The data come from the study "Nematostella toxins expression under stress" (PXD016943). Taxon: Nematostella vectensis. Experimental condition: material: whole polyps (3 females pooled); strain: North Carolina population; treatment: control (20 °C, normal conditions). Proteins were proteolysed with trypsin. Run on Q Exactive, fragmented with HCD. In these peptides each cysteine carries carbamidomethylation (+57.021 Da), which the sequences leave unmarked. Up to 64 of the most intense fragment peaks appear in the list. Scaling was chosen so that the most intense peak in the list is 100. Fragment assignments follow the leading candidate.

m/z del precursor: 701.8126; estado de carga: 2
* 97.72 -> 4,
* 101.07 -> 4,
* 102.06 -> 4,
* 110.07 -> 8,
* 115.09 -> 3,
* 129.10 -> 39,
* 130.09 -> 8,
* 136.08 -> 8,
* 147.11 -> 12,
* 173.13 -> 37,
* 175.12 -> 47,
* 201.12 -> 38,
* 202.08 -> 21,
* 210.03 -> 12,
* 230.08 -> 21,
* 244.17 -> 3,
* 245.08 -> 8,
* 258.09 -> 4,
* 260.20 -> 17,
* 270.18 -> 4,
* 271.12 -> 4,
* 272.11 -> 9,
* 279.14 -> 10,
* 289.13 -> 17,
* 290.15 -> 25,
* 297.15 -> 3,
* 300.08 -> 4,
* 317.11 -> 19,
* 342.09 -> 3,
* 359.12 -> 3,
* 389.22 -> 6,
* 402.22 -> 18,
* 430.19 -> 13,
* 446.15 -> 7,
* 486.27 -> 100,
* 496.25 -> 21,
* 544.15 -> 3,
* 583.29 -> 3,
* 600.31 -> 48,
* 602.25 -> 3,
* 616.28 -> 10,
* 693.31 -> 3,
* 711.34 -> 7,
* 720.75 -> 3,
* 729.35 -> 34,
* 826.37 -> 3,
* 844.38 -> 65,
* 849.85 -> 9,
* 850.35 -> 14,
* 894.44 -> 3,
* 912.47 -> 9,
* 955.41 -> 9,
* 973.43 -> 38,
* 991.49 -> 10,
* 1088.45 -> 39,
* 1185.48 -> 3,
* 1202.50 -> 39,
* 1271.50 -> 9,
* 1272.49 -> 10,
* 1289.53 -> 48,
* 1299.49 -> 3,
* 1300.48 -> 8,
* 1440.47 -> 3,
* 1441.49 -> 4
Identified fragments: 175.12 -> y1, 290.15 -> y2, 389.22 -> y3, 486.27 -> y4, 600.31 -> y5, 729.35 -> y6, 844.38 -> y7, 973.43 -> y8, 1088.45 -> y9, 1202.50 -> y10, 1289.53 -> y11, 201.12 -> b2, 430.19 -> b4, 583.29 -> y5-NH3, 711.34 -> y6-H2O, 826.37 -> y7-H2O, 955.41 -> y8-H2O, 1185.48 -> y10-NH3, 297.15 -> b3-H2O, 173.13 -> a2, 202.08 -> internal SN, 230.08 -> internal ND, 245.08 -> internal DE, 317.11 -> internal SND, 359.12 -> internal NDE, 102.06 -> Imm-E
Call: ISNDEDENPVDR (confidence 0.99)
Modified residues: none; Theoretical neutral mass: 1401.6008 Da; Backbone bonds with an ion: 11 of 11; Precursor neutral mass: 1401.611 Da